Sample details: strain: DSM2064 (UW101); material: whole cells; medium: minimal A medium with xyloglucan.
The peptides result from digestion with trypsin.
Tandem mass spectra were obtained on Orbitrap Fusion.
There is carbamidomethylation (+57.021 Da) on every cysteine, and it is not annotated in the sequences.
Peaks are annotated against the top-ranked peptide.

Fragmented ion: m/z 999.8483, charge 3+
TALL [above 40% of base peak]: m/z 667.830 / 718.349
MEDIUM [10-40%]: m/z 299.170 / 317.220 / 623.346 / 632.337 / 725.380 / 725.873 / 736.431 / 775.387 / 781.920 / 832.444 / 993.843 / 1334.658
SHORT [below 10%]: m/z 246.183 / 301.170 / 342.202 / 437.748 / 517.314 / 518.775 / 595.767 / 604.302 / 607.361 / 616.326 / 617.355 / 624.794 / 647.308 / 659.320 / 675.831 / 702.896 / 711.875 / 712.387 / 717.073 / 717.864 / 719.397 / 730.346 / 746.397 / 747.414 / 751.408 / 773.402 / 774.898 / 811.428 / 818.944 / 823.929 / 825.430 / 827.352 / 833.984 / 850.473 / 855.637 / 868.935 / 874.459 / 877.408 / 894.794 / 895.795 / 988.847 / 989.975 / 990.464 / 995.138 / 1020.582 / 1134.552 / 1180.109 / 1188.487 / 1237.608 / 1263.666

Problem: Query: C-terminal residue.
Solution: Lysine (K).

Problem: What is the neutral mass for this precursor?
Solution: Neutral mass = 3 × (m/z − 1.00728) = 2996.523 Da.

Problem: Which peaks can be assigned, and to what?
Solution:
m/z 246.183: y2 +VK
m/z 317.220: y3 +A
m/z 617.355: y6 +TQA
m/z 746.397: y7 +E
m/z 874.459: y8 +Q
m/z 1237.608: y11 +TFD
m/z 1334.658: y12 +P
m/z 667.830: y12^2+
m/z 718.349: y13^2+ +T
m/z 774.898: y14^2+ +L
m/z 299.170: b3 +NIA
m/z 623.346: b6 +PNI
m/z 736.431: b7 +L
m/z 850.473: b8 +N
m/z 1020.582: b10 +AV
m/z 1263.666: b12 +NE
m/z 659.320: y12-17^2+
m/z 719.397: b7-17
m/z 993.843: precursor-18^3+

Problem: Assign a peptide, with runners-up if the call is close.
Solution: NIAPNILNAVNEWLTPTFDQETQAAVK
Confidence in the match: 0.99

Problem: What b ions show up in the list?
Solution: b3, b6, b7, b8, b10 and b12.